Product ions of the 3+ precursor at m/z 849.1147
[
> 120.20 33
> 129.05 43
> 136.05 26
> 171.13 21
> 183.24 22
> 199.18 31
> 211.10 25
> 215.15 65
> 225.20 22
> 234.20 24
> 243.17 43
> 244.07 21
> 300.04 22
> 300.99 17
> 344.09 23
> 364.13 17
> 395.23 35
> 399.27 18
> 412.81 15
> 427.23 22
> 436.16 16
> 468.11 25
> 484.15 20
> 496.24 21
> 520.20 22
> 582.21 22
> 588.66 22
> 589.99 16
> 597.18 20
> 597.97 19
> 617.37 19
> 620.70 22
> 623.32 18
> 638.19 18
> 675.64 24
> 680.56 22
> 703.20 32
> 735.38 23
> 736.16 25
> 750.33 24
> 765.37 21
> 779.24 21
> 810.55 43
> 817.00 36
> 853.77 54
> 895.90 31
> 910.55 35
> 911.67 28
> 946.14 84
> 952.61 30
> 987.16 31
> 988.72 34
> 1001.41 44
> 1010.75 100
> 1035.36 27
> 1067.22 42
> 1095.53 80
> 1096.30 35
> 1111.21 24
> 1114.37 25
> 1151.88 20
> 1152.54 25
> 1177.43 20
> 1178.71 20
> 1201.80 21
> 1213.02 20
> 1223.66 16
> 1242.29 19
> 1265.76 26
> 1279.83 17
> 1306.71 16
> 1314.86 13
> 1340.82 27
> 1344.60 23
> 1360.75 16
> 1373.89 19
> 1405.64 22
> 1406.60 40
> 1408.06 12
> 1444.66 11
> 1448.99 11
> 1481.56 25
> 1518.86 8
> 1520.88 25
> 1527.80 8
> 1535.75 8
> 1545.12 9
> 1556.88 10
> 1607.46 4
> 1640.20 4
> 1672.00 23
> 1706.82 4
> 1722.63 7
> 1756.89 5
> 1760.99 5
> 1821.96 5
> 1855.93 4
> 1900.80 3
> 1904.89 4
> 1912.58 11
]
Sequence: ELLGLEALSTIVESTGAARAEAESK, probability 0.99
Modified residues: none
Chemical formula: C108H185N29O41
Theoretical neutral mass: 2544.3283 Da
Error: -2.4 ppm
Bonds covered: 14 of 24
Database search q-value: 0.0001
Protein match: Major vault protein (mvp.S, A0A8J1LWL1)
Taxon: Xenopus laevis
Precursor neutral mass: 2544.322 Da
Order not fixed by the main ion series: E1-L2, S14-T15, G16-E23, S24-K25
Matched peaks: 234.20 = y2 | 1177.43 = y12 | 1306.71 = y13 | 1405.64 = y14 | 703.20 = y14 2+ | 1518.86 = y15 | 810.55 = y16 2+ | 1706.82 = y17 | 853.77 = y17 2+ | 910.55 = y18 2+ | 946.14 = y19 2+ | 1010.75 = y20 2+ | 1067.22 = y21 2+ | 1095.53 = y22 2+ | 1152.54 = y23 2+ | 243.17 = b2 | 620.70 = b12 2+ | 1556.88 = b15 | 779.24 = b15 2+ | 129.05 = y1-H2O | 617.37 = y6-NH3 | 225.20 = b2-H2O | 395.23 = b4-H2O | 215.15 = a2

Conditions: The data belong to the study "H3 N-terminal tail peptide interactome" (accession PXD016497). organism=Xenopus laevis. Sample details: material: egg extract; extract: biotinylated H3.3 N-terminal tail peptide pull-down, streptavidin beads. Digestion was done with trypsin. Mass spectrometer: Orbitrap Fusion. Fragmentation method: HCD. Fragment masses are of low resolution, good to about 0.5 m/z.